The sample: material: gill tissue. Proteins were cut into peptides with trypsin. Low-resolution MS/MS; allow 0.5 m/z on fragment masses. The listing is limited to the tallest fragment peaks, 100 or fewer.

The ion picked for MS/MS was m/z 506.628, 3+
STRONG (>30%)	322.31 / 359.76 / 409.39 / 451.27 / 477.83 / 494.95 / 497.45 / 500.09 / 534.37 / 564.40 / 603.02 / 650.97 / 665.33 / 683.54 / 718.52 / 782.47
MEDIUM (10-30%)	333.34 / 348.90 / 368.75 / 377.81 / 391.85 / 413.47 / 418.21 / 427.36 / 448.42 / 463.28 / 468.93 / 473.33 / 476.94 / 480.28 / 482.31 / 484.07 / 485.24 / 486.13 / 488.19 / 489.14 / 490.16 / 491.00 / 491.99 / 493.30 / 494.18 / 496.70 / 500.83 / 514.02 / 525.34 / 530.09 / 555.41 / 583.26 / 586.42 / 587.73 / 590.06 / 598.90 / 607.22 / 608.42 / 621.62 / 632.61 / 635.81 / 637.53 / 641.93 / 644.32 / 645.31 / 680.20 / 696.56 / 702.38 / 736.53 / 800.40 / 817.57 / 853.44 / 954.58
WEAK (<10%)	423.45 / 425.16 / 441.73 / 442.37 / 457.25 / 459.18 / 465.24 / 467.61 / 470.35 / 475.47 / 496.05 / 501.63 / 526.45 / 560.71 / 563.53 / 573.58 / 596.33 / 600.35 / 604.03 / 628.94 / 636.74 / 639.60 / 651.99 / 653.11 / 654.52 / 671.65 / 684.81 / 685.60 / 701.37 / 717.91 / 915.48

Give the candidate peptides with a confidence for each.
- AKEILGAVATLEFR, probability 0.99

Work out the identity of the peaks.
451.27  y(3)
665.33  y(5)
564.40  y(4)
683.54  b(7)
534.37  b(11)++
477.83  b(10)++
782.47  b(8)
322.31  y(2)
427.36  b(9)++
736.53  y(6)
391.85  b(8)++
555.41  b(5)
598.90  b(12)++
853.44  b(9)
954.58  b(10)
482.31  y(9)++
442.37  b(4)